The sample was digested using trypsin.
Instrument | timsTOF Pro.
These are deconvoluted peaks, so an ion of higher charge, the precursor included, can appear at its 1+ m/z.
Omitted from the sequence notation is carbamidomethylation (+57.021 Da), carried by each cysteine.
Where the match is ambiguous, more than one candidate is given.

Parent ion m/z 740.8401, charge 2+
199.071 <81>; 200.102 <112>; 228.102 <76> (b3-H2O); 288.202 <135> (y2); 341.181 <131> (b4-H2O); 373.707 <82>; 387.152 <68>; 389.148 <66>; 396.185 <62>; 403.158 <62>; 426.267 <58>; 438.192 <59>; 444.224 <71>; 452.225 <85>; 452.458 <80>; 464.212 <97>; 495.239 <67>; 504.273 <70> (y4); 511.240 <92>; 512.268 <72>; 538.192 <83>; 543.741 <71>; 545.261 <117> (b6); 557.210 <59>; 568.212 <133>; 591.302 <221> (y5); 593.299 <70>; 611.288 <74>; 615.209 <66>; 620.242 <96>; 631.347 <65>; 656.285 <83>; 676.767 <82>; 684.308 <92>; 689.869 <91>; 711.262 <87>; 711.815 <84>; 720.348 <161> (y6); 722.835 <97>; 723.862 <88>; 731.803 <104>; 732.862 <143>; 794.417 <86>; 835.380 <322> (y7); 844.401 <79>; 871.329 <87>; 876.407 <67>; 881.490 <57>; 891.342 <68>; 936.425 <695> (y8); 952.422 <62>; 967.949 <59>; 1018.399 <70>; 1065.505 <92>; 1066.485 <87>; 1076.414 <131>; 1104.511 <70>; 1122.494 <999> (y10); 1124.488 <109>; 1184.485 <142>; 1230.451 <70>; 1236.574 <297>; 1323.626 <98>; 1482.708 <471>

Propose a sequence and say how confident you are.
ASSLGETDESSELR
Confidence: 99%

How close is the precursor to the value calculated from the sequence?
The computed m/z is 740.8417; the error is therefore -2.2 ppm.

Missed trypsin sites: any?
None present.